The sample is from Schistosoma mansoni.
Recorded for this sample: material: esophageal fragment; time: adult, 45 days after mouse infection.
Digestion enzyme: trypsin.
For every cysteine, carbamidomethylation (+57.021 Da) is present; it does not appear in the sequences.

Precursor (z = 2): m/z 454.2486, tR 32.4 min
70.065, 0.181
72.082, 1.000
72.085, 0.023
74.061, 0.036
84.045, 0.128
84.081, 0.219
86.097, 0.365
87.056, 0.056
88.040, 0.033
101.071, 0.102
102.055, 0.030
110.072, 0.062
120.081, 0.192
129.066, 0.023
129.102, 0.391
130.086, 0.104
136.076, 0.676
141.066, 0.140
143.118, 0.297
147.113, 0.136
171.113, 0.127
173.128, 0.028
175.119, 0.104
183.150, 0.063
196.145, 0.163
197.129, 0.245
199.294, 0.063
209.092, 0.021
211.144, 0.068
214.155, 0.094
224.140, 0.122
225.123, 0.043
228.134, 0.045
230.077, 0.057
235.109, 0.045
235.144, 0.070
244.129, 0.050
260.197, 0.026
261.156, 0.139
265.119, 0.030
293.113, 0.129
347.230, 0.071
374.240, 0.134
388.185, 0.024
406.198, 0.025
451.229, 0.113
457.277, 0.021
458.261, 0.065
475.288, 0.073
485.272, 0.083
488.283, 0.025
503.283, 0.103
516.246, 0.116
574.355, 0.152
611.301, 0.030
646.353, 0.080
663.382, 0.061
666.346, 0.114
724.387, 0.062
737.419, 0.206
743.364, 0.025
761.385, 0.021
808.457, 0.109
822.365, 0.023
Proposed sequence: QLYELNK
How sure: very strong
Modifications: none; Elemental formula: C41H66N10O13; Theoretical neutral mass: 906.4811 Da; Mass error: +1.7 ppm; Cleavages seen: 5 of 6; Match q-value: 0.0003; Organism: Schistosoma mansoni; Residues the ladder does not order: Q1-L2
Marked peaks:
mz,ion
136.08,imm Y
129.10,y1-H2O
86.10,imm L/I
84.08,imm K-NH3
261.16,y2
147.11,y1
374.24,y3
84.05,imm E-H2O
224.14,b2-H2O
516.25,b4-H2O
666.35,y5
130.09,y1-NH3
503.28,y4
101.07,a1
214.16,a2
485.27,y4-H2O
87.06,imm N
244.13,y2-NH3
225.12,b2-NH3
102.06,imm E
406.20,int(LYE)
388.19,b3-NH3
761.39,b6